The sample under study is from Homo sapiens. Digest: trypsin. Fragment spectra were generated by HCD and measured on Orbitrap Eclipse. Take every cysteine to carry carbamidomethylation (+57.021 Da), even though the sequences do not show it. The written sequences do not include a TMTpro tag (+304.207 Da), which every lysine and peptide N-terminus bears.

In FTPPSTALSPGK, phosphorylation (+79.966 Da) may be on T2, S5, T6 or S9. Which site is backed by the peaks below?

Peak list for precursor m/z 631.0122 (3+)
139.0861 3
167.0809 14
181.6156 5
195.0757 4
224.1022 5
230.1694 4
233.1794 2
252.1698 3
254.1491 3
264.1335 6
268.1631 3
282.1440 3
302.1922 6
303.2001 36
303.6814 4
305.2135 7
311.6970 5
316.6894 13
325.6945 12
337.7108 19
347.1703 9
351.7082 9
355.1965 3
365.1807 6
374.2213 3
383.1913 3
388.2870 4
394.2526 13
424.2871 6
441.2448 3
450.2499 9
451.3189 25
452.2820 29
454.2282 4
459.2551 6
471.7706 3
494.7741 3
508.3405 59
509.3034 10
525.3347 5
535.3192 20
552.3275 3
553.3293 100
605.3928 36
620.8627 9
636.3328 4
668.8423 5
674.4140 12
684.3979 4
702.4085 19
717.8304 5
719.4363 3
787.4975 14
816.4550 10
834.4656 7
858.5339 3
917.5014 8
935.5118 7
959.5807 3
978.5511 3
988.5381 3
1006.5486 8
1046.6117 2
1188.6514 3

The modification sits at S9, so the peptide is FTPPSTALS[+79.9663]PGK. Fits S9, not T6: b6 at 935.5118 and b7 at 1006.5486. Judged by b5 at 834.4656, b6 at 935.5118 and b7 at 1006.5486, the fit is to S9 and not to S5. Fits S9, not T2: b2 at 553.3293, b5 at 834.4656 and b7 at 1006.5486.

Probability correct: 99%
Ion assignments:
internal PPS-H2O: 264.1335
internal PPS: 282.1440
y3²⁺: 303.2001
tag ion: 305.2135
y4-H3PO4²⁺: 337.7108
internal TPPS: 383.1913
y5-H3PO4²⁺: 394.2526
a1: 424.2871
y1: 451.3189
b1: 452.2820
internal PPSTA: 454.2282
y2: 508.3405
a2: 525.3347
b2-H2O: 535.3192
b2: 553.3293
y3: 605.3928
y10-H3PO4²⁺: 620.8627
y4-H3PO4: 674.4140
y5-H3PO4: 787.4975
b5-H2O: 816.4550
b5: 834.4656
y6-H3PO4: 858.5339
b6-H2O: 917.5014
b6: 935.5118
y7-H3PO4: 959.5807
a7: 978.5511
b7-H2O: 988.5381
b7: 1006.5486
y8-H3PO4: 1046.6117
b9-H3PO4: 1188.6514